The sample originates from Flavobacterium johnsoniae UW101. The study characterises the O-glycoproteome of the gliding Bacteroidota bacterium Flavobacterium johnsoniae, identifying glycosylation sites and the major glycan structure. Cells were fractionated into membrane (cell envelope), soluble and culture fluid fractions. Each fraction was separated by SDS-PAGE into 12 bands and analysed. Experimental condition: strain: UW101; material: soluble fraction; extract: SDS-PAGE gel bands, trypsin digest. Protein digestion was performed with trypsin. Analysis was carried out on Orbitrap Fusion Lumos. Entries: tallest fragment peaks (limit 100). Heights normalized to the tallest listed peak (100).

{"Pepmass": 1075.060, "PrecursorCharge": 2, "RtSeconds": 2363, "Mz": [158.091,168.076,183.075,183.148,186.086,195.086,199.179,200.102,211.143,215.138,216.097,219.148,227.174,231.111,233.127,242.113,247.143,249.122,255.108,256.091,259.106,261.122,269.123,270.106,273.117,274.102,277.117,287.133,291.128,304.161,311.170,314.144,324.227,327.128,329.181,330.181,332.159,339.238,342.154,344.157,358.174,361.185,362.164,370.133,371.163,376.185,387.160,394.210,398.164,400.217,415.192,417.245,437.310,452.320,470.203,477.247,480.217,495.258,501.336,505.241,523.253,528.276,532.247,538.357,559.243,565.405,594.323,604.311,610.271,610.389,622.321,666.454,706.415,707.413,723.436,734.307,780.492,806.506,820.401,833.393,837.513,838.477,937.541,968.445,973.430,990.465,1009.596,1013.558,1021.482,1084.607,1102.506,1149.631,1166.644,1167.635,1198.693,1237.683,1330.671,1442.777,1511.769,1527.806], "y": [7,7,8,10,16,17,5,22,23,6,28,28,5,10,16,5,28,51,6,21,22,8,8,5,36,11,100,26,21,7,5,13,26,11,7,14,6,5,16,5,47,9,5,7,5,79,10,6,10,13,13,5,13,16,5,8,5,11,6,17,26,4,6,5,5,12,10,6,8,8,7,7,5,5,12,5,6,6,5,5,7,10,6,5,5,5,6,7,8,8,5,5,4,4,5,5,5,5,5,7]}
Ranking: {"EFVFVNNGTKPLIITNAQGS": 0.90}
Explained intensity: 53% | Bond coverage: 7 of 19 | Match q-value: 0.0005 | Protein match: DUF1573 domain-containing protein (Fjoh_1722, A5FJ62) | Neutral mass: 2148.105 Da | Cleavage: one end was not made by the enzyme
Ions assigned: 249.122 a2; 259.106 b2-H2O; 269.123 int. TNA-H2O; 273.117 y3-H2O; 274.102 y3-NH3; 277.117 b2; 287.133 int. TNA; 291.128 y3; 311.170 int. ITN-H2O; 314.144 int. NAQ; 324.227 int. PLI; 329.181 int. ITN; 339.238 int. KPL; 344.157 y4-H2O; 358.174 b3-H2O; 361.185 int. FVN; 362.164 y4; 371.163 int. NAQG; 376.185 b3; 387.160 int. NNGT; 394.210 int. FVF; 400.217 int. ITNA; 415.192 int. TNAQ; 437.310 int. PLII; 452.320 int. KPLI; 495.258 a4; 505.241 b4-H2O; 523.253 b4; 538.357 int. PLIIT; 559.243 y6-H2O; 594.323 a5; 604.311 b5-H2O; 622.321 b5; 990.465 b9-H2O; 1013.558 y10; 1527.806 y15